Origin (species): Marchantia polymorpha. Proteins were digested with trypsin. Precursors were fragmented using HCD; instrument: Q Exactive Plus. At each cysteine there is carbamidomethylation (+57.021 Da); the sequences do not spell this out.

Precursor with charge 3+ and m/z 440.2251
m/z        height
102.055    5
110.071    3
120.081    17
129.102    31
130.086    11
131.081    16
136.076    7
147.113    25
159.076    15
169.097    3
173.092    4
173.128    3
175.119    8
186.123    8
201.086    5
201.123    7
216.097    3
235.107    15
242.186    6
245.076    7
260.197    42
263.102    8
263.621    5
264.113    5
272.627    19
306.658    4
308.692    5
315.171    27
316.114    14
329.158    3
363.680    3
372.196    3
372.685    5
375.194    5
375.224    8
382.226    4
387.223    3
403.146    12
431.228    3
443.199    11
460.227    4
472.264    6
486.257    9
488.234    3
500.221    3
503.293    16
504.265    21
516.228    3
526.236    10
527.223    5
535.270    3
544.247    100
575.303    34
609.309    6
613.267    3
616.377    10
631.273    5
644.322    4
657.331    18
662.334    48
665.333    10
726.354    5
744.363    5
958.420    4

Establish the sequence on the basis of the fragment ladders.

Since the precursor at m/z 440.2251 has charge 3+, its neutral mass is 1317.653 Da.

y series, read from the C-terminus, beginning at water plus a proton (19.018):
y1 147.113: +128.095 = K
y2 260.197: +113.084 = L/I
y3 375.224: +115.027 = D
y4 504.265: +129.041 = E
y5 575.303: +71.038 = A
y6 662.334: +87.031 = S
From the last y ion to the intact peptide (MH+): 656.33 = residues not identified by this step

b series, read from the N-terminus, beginning at a proton (1.007):
b2 216.097: +215.090 = a gap (could be N + T, or Q + S, in either order)
b3 372.196: +156.099 = R
b5 544.247: +172.051 = a gap (could be D + G, in either order)
b6 657.331: +113.084 = L/I
b7 744.363: +87.032 = S

Partial sequence: [gap 215.090]R[gap 172.051]LSAEDLK. Leu and Ile weigh the same, so both are written L.

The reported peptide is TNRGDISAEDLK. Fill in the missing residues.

215.090 = TN (calculated 215.091)
172.051 = GD (calculated 172.048)
Peptide mass: 1317.652 Da (calculated).

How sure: high, 99%
Fragment assignments: 102.055 imm E; 129.102 y(1)-H2O+; 130.086 y(1)-NH3+; 131.081 SA-CO internal; 147.113 y(1)+; 159.076 SA internal; 173.092 AE-CO internal; 173.128 IS-CO internal; 201.086 AE internal; 201.123 IS internal; 216.097 b(2)+; 242.186 y(2)-H2O+; 245.076 ED internal; 260.197 y(2)+; 263.621 b(5)-H2O++; 264.113 b(5)-NH3++; 272.627 b(5)++; 316.114 AED internal; 329.158 RGD internal; 363.680 b(7)-H2O++; 372.196 b(3)+; 372.685 b(7)++; 375.224 y(3)+; 403.146 SAED internal; 443.199 NRGD internal; 486.257 y(4)-H2O+; 504.265 y(4)+; 526.236 b(5)-H2O+; 527.223 b(5)-NH3+; 544.247 b(5)+; 575.303 y(5)+; 609.309 y(11)++; 644.322 y(6)-H2O+; 657.331 b(6)+; 662.334 y(6)+; 726.354 b(7)-H2O+; 744.363 b(7)+